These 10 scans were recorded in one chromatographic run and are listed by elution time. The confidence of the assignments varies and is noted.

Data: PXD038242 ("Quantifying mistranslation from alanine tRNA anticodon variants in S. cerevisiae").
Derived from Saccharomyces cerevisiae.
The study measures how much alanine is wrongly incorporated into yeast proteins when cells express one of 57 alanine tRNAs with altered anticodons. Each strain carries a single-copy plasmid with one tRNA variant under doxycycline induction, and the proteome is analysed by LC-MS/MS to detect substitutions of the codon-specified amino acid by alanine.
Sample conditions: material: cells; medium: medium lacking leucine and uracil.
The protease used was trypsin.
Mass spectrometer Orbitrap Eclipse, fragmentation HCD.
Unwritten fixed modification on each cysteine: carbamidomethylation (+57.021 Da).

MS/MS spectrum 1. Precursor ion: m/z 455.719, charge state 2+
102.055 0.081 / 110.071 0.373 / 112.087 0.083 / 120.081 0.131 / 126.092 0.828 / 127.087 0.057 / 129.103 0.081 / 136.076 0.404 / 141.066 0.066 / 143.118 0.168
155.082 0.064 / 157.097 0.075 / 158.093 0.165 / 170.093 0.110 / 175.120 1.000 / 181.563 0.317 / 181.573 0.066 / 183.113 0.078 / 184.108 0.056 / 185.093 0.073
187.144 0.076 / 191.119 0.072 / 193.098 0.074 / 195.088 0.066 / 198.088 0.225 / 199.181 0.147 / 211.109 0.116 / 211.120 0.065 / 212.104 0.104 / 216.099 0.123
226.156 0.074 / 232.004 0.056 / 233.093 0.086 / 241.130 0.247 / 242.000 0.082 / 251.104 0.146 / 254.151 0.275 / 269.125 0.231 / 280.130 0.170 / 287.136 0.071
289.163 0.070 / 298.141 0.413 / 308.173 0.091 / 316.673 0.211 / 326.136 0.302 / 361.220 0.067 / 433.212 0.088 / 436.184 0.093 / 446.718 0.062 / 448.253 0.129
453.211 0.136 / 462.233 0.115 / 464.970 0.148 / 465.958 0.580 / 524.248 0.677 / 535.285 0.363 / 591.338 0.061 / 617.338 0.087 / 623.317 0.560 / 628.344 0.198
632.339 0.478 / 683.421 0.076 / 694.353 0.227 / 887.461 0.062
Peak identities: -
Peptide: no confident match

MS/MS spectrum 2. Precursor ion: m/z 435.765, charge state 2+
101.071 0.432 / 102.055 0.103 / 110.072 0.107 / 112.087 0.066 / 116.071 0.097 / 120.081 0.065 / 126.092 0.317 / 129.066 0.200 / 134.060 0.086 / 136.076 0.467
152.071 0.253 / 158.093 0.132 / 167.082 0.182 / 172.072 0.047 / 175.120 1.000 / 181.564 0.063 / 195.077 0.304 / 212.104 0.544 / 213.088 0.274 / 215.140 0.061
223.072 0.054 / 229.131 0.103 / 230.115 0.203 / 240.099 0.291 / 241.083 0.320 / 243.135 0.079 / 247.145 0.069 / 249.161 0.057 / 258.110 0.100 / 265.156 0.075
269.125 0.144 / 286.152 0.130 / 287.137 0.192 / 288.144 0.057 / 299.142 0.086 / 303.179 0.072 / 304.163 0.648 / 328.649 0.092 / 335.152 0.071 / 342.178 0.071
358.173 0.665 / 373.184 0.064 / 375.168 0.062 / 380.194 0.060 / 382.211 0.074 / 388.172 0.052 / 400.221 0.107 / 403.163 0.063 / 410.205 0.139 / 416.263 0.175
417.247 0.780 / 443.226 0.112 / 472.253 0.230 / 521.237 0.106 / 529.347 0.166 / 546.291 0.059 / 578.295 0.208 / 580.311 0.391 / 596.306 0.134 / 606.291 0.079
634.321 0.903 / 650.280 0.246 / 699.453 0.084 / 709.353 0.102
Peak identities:
175.120: y1
303.179: y2
416.263: y3
529.347: y4
699.453: y5
172.072: b2
342.178: b3
158.093: y1-NH3
286.152: y2-NH3
101.071: immonium Q
112.087: immonium R-NH3
126.092: immonium K(ac)-NH3
Peptide: GNK(+42.01)LLQR
Confidence in the match: 0.80

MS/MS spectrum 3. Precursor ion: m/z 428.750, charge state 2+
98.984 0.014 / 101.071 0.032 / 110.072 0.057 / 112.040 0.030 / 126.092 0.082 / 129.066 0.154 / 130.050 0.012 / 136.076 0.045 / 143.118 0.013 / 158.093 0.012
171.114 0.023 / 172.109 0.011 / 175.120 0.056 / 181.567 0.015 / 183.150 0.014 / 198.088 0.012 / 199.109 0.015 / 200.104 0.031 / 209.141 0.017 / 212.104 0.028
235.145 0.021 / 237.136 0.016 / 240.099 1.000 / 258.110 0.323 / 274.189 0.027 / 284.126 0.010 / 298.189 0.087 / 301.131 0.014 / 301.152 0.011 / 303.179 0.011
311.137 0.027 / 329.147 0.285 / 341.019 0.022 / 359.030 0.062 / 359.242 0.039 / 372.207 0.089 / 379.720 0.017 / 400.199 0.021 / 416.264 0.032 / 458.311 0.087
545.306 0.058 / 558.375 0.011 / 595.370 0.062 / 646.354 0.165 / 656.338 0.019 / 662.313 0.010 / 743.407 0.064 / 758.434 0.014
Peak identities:
175.120: y1
303.179: y2
416.264: y3
545.306: y4
646.354: y5
743.407: y6
372.207: y6++
158.093: y1-NH3
183.150: a2
101.071: immonium Q
Peptide: LPTELQR
Confidence in the match: 0.98
Calculated monoisotopic mass: 855.4814 Da
Cleavages seen: 6 of 6
Protein's organism: Saccharomyces cerevisiae
Residues whose order the peaks leave open: none

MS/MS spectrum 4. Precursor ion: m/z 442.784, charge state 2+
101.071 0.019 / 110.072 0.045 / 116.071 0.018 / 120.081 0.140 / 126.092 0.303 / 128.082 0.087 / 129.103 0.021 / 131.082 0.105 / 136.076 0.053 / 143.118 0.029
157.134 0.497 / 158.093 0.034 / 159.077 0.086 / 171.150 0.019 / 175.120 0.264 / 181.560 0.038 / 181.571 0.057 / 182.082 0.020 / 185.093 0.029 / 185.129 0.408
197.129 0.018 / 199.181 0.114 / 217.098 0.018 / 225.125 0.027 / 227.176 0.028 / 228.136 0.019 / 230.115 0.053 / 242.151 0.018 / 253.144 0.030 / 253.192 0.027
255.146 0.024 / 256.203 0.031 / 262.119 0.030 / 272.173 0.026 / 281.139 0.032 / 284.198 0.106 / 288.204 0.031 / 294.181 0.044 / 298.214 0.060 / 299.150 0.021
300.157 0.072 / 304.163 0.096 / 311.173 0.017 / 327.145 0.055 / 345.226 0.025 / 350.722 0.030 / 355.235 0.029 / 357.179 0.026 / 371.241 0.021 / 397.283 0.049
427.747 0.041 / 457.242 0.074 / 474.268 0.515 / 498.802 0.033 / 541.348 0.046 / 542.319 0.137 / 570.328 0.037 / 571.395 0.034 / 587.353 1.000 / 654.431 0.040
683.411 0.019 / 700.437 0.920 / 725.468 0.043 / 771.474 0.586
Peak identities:
175.120: y1
304.163: y2
474.268: y3
587.353: y4
294.181: y4++
700.437: y5
350.722: y5++
771.474: y6
185.129: b2
298.214: b3
158.093: y1-NH3
457.242: y3-NH3
570.328: y4-NH3
683.411: y5-NH3
157.134: a2
199.181: int IL-CO
227.176: int IL
256.203: int LK(+42.01)-CO
284.198: int LK(+42.01)
300.157: int K(+42.01)E
397.283: int ILK(+42.01)
126.092: immonium K(ac)-NH3
143.118: immonium K(ac)
Peptide: LAILK(+42.01)ER
Confidence in the match: 0.60
Other candidates: IALLK(+42.01)ER, probability 0.35

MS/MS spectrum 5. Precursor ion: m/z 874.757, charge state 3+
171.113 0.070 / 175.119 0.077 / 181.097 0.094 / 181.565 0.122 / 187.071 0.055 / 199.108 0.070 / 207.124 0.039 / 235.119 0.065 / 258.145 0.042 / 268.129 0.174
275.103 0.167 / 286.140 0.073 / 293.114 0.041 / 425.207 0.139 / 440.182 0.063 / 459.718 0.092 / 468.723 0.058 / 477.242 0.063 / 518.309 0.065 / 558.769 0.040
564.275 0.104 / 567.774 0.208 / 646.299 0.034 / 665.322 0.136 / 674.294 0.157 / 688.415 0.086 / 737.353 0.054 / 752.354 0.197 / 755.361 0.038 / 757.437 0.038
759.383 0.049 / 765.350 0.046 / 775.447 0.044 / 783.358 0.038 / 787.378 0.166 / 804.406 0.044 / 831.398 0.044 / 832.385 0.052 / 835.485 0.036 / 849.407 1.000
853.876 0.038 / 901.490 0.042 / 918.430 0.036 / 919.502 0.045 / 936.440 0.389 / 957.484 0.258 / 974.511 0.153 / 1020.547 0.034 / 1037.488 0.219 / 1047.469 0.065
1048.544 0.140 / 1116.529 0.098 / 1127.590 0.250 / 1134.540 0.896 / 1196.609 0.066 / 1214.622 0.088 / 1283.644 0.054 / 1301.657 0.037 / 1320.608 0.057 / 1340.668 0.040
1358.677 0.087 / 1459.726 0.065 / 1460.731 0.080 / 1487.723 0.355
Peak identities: -
Peptide: unknown

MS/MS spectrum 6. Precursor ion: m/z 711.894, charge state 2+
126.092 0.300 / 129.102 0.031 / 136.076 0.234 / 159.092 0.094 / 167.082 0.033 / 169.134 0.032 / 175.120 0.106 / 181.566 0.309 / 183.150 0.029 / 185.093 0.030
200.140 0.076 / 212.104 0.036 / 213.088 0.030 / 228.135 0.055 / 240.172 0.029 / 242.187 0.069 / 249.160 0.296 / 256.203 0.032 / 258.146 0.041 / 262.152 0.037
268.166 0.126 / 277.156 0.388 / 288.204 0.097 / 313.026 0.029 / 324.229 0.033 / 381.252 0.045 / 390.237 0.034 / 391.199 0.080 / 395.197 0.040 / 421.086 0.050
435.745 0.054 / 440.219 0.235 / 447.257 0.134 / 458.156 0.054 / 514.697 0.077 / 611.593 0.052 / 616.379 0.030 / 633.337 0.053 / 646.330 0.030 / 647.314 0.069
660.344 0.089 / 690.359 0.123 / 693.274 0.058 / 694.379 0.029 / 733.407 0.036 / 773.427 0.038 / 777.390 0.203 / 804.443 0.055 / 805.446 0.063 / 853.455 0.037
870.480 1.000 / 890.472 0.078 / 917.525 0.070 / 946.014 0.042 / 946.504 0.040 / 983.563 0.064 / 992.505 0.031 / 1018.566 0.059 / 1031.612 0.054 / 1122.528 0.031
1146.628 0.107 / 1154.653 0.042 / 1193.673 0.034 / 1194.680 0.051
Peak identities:
175.120: y1
660.344: y6
773.427: y7
870.480: y8
435.745: y8++
983.563: y9
1146.628: y10
277.156: b2
440.219: b3
853.455: y8-NH3
946.504: b9-H2O
249.160: a2
228.135: int LGG
258.146: int SK(+42.01)
268.166: int PLG
324.229: int IPL
381.252: int IPLG
390.237: int IYI
126.092: immonium K(ac)-NH3
136.076: immonium Y
Peptide: YIYIPLGGSK(+42.01)NR
Confidence in the match: 0.95
Calculated monoisotopic mass: 1421.7667 Da
Cleavages seen: 6 of 11
Protein's organism: Saccharomyces cerevisiae
Residues whose order the peaks leave open: Y1-I2, G7-N11

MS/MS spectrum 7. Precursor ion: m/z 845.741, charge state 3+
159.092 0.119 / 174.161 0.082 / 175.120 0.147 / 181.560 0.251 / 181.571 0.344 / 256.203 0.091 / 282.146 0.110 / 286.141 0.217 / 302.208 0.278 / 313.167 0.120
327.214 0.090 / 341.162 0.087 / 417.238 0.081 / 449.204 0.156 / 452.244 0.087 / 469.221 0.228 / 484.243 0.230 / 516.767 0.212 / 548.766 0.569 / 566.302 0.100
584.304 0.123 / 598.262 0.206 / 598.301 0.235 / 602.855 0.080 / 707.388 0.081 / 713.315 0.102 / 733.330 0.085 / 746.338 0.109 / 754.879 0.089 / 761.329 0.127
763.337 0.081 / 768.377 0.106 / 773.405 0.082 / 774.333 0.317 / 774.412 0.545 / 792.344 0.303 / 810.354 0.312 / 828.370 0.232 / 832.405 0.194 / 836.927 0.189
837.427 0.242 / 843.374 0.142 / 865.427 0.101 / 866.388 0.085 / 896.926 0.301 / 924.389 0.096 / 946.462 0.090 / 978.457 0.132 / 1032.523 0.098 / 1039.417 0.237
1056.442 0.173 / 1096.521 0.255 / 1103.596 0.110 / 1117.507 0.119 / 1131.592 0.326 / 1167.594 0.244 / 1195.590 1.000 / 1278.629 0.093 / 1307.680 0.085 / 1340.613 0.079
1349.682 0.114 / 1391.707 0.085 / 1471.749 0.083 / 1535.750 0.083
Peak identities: -
Peptide: no reliable match

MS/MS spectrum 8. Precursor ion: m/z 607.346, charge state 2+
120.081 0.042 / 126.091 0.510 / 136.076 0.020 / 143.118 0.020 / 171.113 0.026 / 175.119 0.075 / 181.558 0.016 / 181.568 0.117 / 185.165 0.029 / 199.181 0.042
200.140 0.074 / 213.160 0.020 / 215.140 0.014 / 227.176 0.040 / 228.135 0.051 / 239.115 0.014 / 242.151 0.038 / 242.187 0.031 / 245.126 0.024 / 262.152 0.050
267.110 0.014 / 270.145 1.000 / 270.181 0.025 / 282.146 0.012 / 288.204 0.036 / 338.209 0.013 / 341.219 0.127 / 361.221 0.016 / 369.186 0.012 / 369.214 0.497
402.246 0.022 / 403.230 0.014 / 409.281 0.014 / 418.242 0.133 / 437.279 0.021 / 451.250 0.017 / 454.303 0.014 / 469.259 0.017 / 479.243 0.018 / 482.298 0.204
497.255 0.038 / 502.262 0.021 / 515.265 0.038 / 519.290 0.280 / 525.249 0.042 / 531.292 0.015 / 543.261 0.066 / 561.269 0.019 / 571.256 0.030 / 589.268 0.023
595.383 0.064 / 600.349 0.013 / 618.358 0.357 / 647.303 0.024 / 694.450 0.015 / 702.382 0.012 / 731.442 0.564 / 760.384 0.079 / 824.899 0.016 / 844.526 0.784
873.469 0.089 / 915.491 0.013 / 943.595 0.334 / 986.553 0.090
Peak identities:
175.119: y1
288.204: y2
403.230: y3
647.303: y5
760.384: y6
873.469: y7
986.553: y8
228.135: b2
341.219: b3
454.303: b4
437.279: b4-NH3
200.140: a2
Peptide: NLLILEDDLR
Confidence in the match: 0.90
Calculated monoisotopic mass: 1212.6714 Da
Cleavages seen: 7 of 9
Protein's organism: Saccharomyces cerevisiae
Residues whose order the peaks leave open: N1-L2, E6-D7

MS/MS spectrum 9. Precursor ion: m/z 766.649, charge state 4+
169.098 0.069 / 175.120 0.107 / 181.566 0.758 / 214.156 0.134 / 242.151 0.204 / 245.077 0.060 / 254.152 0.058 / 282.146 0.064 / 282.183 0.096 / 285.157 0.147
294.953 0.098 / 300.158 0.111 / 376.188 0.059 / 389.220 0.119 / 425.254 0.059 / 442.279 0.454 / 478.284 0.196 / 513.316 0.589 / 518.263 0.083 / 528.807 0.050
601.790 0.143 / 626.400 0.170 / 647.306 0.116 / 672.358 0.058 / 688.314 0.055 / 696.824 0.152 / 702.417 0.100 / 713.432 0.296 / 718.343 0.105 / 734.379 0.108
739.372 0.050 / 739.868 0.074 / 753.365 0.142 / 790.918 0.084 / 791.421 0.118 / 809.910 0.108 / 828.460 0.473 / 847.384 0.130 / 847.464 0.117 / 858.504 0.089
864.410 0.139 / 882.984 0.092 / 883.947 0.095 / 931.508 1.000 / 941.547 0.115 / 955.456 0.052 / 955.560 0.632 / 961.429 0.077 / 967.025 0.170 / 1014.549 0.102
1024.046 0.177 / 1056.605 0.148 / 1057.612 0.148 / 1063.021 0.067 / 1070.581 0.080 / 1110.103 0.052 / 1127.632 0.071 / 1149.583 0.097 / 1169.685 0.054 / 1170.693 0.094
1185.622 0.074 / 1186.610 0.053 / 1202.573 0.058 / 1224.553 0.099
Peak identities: -
Peptide: no peptide assigned

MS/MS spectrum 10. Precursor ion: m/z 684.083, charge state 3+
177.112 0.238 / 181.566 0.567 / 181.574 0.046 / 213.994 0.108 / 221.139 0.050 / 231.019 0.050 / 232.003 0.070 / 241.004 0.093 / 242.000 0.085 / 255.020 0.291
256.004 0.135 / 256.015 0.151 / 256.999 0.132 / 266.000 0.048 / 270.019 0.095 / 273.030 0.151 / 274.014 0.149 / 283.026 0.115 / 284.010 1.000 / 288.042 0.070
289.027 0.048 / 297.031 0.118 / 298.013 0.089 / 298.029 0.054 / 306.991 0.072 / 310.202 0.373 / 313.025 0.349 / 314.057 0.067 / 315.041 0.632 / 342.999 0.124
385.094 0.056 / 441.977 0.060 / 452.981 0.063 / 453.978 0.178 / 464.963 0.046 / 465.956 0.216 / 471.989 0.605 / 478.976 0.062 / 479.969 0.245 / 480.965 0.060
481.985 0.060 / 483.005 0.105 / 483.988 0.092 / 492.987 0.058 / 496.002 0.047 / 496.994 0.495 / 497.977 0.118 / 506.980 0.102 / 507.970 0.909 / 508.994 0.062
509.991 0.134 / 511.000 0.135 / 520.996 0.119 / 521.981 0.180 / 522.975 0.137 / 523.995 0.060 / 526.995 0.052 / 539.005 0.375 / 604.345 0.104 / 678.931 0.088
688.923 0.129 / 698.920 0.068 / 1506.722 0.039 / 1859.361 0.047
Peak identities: -
Peptide: none found